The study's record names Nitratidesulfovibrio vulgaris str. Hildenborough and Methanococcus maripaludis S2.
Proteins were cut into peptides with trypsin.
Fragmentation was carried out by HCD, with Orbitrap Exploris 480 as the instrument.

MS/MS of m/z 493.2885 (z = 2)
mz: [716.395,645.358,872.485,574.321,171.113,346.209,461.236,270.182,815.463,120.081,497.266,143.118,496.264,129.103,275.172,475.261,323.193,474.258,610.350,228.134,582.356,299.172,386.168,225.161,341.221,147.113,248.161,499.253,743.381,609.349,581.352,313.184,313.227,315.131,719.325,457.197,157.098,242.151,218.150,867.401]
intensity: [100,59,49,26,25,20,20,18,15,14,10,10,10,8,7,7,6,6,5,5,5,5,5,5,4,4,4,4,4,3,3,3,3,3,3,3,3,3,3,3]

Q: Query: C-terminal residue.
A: K, lysine.

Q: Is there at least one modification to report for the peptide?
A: No, none.

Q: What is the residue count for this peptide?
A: Number of residues: 11.

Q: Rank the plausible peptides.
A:
1. LGVAAIDAGAK - very high

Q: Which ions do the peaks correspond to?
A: [(129.103, "y1-H2O+"), (143.118, "a2+"), (147.113, "y1+"), (157.098, "internal GV"), (171.113, "b2+"), (218.150, "y2+"), (228.134, "internal GVA"), (242.151, "internal VAA"), (270.182, "b3+"), (275.172, "y3+"), (299.172, "internal GVAA"), (313.227, "a4+"), (315.131, "internal DAGA"), (341.221, "b4+"), (346.209, "y4+"), (461.236, "y5+"), (574.321, "y6+"), (645.358, "y7+"), (716.395, "y8+"), (815.463, "y9+"), (872.485, "y10+")]

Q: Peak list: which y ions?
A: y1, y2, y3, y4, y5, y6, y7, y8, y9 and y10.

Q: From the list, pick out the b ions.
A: b2, b3 and b4.

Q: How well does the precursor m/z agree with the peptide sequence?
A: A theoretical m/z of 493.2875 puts the error at +2.1 ppm.

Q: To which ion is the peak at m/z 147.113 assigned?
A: The ion at m/z 147.113 is y1+, corresponding to the last residue (K), charge 1+.